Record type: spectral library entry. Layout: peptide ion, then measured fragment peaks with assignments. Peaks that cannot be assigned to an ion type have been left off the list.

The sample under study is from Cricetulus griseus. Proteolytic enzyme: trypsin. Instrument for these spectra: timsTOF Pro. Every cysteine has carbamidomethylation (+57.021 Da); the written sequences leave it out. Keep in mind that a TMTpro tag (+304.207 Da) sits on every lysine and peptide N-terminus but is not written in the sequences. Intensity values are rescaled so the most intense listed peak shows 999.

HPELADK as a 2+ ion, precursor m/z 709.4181
110.073	184	imm H
305.214	51	tag ion
414.280	153	a1
442.274	366	b1
451.326	72	y1
566.344	39	y2
637.382	54	y3
668.367	65	b3
750.469	91	y4
781.447	61	b4
852.504	13	b5
879.506	49	y5
967.525	53	b6
976.568	540	y6
1417.827	999	parent
Confidence: very high

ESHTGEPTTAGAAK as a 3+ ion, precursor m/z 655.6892
110.071	999	imm H
305.213	58	tag ion
408.720	60	b5 2+
434.257	142	b1
451.319	171	y1
493.289	34	a2
503.273	61	b2-H2O
521.290	183	b2
522.350	193	y2
593.394	92	y3
630.356	223	a3
650.410	438	y4
658.340	199	b3
721.449	191	y5
759.385	156	b4
816.416	86	b5
822.503	66	y6
917.460	119	a6
945.462	755	b6
1002.592	39	y8-H2O
1020.608	70	y8
1125.560	128	b8-H2O
1297.649	53	b10-H2O
Confidence: very high

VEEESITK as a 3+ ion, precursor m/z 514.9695
305.215	160	tag ion
376.290	225	a1
404.283	380	b1
451.323	400	y1
533.325	751	b2
552.368	999	y2
634.372	224	a3
662.366	652	b3
665.446	106	y3
763.414	204	a4
791.408	555	b4
850.444	74	a5
860.421	192	b5-H2O
878.445	76	b5
Confidence: very high